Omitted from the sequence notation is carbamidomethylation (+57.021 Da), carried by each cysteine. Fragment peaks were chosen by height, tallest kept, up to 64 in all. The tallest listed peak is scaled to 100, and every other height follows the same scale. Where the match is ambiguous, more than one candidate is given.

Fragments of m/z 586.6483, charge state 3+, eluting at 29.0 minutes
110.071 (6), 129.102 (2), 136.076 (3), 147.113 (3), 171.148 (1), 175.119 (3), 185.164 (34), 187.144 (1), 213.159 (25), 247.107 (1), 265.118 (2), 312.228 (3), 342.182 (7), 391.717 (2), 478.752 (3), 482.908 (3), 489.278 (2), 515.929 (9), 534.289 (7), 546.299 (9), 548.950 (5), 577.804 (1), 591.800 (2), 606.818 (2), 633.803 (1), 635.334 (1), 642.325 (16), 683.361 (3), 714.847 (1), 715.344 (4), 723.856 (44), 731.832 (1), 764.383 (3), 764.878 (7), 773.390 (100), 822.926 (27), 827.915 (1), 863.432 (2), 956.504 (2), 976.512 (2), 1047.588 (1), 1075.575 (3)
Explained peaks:
175.12 → y_1
489.28 → y_5
546.30 → y_6
683.36 → y_7
342.18 → y_7²⁺
391.72 → y_8²⁺
534.29 → y_10²⁺
591.80 → y_11²⁺
642.33 → y_12²⁺
723.86 → y_13²⁺
482.91 → y_13³⁺
773.39 → y_14²⁺
515.93 → y_14³⁺
822.93 → y_15²⁺
548.95 → y_15³⁺
213.16 → b_2
312.23 → b_3
976.51 → b_8
1075.58 → b_9
606.82 → b_10²⁺
635.33 → b_11²⁺
714.85 → y_13-H2O²⁺
715.34 → y_13-NH3²⁺
764.38 → y_14-H2O²⁺
764.88 → y_14-NH3²⁺
185.16 → a_2
1047.59 → a_9
247.11 → internal YT-H2O
265.12 → internal YT
110.07 → immonium H
136.08 → immonium Y
Putative IDs:
- IVVYTDREVHGAVGSR: 0.99
Intensity explained: 95% | Protein: Myelin protein P0 (MPZ, P25189) | Measured neutral mass: 1756.923 Da

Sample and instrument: The sample was obtained from Homo sapiens. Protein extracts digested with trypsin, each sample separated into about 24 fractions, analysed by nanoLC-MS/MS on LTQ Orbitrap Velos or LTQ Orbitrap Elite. Fragmentation by HCD.